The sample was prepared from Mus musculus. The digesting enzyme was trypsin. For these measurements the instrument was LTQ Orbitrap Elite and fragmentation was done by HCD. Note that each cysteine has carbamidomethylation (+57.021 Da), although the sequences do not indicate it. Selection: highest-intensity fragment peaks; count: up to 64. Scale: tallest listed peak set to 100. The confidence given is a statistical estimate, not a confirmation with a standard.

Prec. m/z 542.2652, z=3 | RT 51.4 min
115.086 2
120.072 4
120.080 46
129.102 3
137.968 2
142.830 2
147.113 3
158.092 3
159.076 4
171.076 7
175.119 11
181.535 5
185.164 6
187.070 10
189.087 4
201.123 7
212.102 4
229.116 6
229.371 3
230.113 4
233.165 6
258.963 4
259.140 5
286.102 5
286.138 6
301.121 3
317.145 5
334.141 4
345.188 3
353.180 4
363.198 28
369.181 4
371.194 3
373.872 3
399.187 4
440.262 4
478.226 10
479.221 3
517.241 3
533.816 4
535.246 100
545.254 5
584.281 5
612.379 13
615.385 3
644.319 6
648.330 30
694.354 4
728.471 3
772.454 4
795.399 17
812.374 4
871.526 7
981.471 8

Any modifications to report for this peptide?
Nope.

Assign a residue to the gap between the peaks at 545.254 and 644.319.
The interval measures 99.065 and matches valine (V), residue mass 99.068.

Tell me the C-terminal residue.
R = arginine.

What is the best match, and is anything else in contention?
LDSTQVGEFLGDSTR
Estimated probability: 99%

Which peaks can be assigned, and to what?
175.119 = y1; 363.198 = y3; 478.226 = y4; 535.246 = y5; 648.330 = y6; 795.399 = y7; 981.471 = y9; 229.116 = b2; 545.254 = b5; 644.319 = b6; 158.092 = y1-NH3; 259.140 = y2-NH3; 345.188 = y3-H2O; 517.241 = y5-H2O; 399.187 = b4-H2O; 812.374 = b8-H2O; 201.123 = a2; 159.076 = internal-GE-CO; 171.076 = internal-ST-H2O; 187.070 = internal-GE; 189.087 = internal-ST; 212.102 = internal-TQ-H2O; 230.113 = internal-TQ; 286.138 = internal-VGE; 317.145 = internal-STQ; 334.141 = internal-GEF; 120.080 = F immonium

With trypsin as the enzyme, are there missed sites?
There are none.

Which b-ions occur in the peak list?
b2, b5 and b6.

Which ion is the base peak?
m/z 535.246 = y5; the last 5 residues (GDSTR), charge 1+.

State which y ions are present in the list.
y1, y3, y4, y5, y6, y7 and y9.